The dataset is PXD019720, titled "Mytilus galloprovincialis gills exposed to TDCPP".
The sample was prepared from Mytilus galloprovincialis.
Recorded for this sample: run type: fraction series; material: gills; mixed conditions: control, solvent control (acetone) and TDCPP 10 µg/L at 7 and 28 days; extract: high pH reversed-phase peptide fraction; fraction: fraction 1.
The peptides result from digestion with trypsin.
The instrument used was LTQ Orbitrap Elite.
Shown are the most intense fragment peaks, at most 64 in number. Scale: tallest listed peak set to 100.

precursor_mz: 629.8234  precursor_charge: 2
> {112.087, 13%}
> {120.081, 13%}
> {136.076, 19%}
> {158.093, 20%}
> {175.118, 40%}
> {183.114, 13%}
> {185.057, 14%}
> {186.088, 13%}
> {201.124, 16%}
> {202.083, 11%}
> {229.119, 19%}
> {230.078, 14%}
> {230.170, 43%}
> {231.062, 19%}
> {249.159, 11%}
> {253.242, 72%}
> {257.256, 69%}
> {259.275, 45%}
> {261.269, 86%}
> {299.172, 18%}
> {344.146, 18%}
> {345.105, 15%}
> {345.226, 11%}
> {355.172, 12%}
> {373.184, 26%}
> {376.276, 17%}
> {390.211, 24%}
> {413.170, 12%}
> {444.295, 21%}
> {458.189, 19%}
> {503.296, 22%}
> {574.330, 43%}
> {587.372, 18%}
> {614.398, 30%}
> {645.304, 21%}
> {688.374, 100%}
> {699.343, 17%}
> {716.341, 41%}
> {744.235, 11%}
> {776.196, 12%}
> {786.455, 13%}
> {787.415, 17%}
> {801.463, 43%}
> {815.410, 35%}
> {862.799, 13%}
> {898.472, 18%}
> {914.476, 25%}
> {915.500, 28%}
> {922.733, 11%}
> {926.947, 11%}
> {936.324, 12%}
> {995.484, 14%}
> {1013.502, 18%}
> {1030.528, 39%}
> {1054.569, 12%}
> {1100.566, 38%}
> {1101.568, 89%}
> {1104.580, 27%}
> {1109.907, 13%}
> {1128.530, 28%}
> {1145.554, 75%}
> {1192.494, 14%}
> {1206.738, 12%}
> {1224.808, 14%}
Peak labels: 175.118 -> y1 +R | 390.211 -> y3 +QS | 503.296 -> y4 +I | 574.330 -> y5 +A | 688.374 -> y6 +N | 801.463 -> y7 +L | 915.500 -> y8 +N | 1030.528 -> y9 +D | 1145.554 -> y10 +D | 229.119 -> b2 +ID | 344.146 -> b3 +D | 458.189 -> b4 +N | 158.093 -> y1-NH3 | 373.184 -> y3-NH3 | 898.472 -> y8-NH3 | 1013.502 -> y9-NH3 | 1128.530 -> y10-NH3 | 201.124 -> a2 | 299.172 -> internal-LNA | 345.105 -> internal-DDN | 112.087 -> imm R-NH3
Top hit: IDDNLNAIQSR
Confidence: secure, 99%
PTMs: none; Calculated monoisotopic mass: 1257.6313 Da; Precursor error: +0.7 ppm; Bonds covered: 9 of 10; Protein match: adenylate kinase (MGAL_10B065799, A0A8B6BEU5); Taxon: Mytilus galloprovincialis; Residues whose order the peaks leave open: Q9-S10